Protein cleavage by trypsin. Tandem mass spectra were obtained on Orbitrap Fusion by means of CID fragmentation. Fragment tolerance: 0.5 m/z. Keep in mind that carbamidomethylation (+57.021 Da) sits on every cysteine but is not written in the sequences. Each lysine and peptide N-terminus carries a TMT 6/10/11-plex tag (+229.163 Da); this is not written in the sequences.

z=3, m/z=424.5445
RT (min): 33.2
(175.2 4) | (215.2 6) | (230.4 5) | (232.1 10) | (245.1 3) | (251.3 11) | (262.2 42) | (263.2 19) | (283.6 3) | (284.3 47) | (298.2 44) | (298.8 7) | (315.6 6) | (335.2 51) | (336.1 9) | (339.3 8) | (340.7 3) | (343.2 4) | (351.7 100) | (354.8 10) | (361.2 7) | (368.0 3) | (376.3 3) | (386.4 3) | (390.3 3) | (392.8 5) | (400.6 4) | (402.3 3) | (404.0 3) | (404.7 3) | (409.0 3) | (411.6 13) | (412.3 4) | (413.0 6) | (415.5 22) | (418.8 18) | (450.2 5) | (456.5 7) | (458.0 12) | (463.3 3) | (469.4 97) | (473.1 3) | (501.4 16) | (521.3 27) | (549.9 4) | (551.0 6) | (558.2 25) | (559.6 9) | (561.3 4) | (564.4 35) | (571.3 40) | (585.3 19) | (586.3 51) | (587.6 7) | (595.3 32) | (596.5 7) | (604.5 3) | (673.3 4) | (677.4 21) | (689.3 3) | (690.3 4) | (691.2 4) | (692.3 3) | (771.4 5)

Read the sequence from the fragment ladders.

The precursor appears at m/z 424.5445 with charge 3+; its neutral mass is 1270.612 Da.

From the C-terminus, the y series, with water plus one proton (19.018) as its origin:
y1 175.2: +156.2 = R
y2 335.2: +160.0 = C(+57.02)
y3 450.2: +115.0 = D
y4 564.4: +114.2 = N
y5 677.4: +113.0 = L/I
Delta (MH+ - last y): 594.2 = a gap of unknown composition

Reading from the N-terminal end, the b series starts at a proton (1.007):
b1 361.2: +360.2 = M with the terminal +229.16
b3 595.3: +234.1 = a mass that would fit A + Y, or F + S, or H + P, or M(+15.99) + S

These singly charged ions give only part of the sequence: M<gap 234.1>LNDCR. L = Leu or Ile.

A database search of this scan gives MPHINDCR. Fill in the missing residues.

The gap of 234.1 is PH, calculated 234.112.
Calculated mass 1270.611 Da; observed 1270.612 Da.

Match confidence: 99%
What each peak is: 175.2 [y1] | 335.2 [y2] | 450.2 [y3] | 564.4 [y4] | 677.4 [y5] | 339.3 [y5++] | 361.2 [b1] | 595.3 [b3] | 298.2 [b3++] | 354.8 [b4++] | 411.6 [b5++] | 469.4 [b6++] | 418.8 [precursor-H2O+++]